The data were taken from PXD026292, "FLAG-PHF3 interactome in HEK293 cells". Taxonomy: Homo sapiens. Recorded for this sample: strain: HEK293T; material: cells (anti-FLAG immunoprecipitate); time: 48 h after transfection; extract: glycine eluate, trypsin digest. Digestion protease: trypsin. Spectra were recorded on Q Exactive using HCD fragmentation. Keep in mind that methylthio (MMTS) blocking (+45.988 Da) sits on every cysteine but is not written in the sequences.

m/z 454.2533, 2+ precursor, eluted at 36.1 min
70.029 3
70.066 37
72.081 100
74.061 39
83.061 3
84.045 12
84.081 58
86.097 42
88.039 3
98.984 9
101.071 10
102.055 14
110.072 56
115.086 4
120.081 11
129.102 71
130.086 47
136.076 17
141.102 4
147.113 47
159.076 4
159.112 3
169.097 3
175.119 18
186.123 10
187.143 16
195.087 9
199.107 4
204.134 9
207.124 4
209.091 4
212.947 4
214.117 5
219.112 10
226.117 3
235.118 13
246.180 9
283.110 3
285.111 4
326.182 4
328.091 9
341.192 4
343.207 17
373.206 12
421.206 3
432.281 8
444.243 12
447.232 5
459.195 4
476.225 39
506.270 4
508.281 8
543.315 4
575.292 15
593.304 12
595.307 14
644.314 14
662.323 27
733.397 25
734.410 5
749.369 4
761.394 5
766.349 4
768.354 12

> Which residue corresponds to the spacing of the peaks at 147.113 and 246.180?
The match is valine (V): gap 99.067, residue mass 99.068.

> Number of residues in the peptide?
Residue count: 8.

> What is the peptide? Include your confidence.
RFGDVSVK
Estimated probability: 95%

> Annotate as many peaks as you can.
147.113: y1+, 246.180: y2+, 432.281: y4+, 476.225: b4+, 575.292: b5+, 662.323: b6+, 761.394: b7+, 129.102: y1-H2O+, 130.086: y1-NH3+, 459.195: b4-NH3+, 644.314: b6-H2O+, 733.397: a7+, 72.081: immonium V, 84.081: immonium K-NH3, 88.039: immonium D, 120.081: immonium F